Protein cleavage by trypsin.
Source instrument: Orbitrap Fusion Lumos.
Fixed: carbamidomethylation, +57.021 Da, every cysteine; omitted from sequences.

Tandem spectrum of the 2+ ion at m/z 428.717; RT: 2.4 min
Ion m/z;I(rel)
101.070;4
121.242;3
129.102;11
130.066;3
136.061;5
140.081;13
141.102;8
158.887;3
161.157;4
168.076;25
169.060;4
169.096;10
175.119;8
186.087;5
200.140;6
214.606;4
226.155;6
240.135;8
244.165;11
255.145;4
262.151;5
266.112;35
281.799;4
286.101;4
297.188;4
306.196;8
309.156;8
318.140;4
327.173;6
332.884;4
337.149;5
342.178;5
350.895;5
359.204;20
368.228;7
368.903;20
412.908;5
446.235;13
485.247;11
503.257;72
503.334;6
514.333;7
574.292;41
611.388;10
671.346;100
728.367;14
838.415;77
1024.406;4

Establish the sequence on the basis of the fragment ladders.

Precursor: m/z 428.717; charge: 2+; neutral mass: 855.419 Da.

From a start of water plus a proton (19.018), the y ions read from the C-terminal end:
y1 175.119: +156.101 = R
y2 262.151: +87.032 = S
y3 359.204: +97.053 = P
y4 446.235: +87.031 = S
y5 503.257: +57.022 = G
y6 574.292: +71.035 = A
y7 671.346: +97.054 = P
y8 728.367: +57.021 = G
From the last y ion to the whole peptide (MH+): 128.06 = Q

It matches QGPAGSPSR, which is 855.420 Da by calculation.

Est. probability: 0.99
Peak identities:
- y7, 671.346
- y5, 503.257
- y6, 574.292
- b3-NH3, 266.112
- b2-H2O, 168.076
- y3, 359.204
- y8, 728.367
- y4, 446.235
- y5-H2O, 485.247
- internal-PA, 169.096
- y1, 175.119
- internal-PA-CO, 141.102
- y7-H2O++, 327.173
- y3-NH3, 342.178
- b2, 186.087
- y2, 262.151
- b4-NH3, 337.149
- a1, 101.070
- a3, 255.145
- b2-NH3, 169.060